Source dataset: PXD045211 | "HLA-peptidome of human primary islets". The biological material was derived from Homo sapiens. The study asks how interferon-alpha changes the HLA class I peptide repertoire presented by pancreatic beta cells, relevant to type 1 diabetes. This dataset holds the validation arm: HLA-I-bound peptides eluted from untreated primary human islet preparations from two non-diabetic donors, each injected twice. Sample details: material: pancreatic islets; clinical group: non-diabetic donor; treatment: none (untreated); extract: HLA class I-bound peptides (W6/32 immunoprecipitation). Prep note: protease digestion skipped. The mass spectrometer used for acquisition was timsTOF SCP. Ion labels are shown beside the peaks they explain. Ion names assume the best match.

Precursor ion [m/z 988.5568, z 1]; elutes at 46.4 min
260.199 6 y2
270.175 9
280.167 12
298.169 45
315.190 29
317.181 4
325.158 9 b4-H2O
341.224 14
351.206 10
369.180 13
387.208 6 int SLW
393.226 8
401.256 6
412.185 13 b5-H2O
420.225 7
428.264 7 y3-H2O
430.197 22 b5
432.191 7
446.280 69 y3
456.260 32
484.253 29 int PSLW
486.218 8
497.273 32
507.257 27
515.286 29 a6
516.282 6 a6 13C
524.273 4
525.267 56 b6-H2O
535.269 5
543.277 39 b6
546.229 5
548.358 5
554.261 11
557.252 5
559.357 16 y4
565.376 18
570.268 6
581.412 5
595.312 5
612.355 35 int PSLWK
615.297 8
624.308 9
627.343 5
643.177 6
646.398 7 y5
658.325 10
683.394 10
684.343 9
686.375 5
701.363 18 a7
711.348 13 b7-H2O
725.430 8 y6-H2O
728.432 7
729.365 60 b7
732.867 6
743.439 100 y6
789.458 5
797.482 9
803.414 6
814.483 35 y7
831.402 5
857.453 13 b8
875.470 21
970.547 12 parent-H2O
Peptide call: SSAPSLWKI, probability 0.99
Mods: none | Molecular formula: C46H73N11O13 | Calculated monoisotopic mass: 987.5389 Da | Error: +10.7 ppm | Explained intensity: 57% | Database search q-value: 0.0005 | Protein: Kelch repeat and BTB domain-containing protein 4 (KBTBD4, Q9NVX7) | Location: 477-485 | Protein's organism: Homo sapiens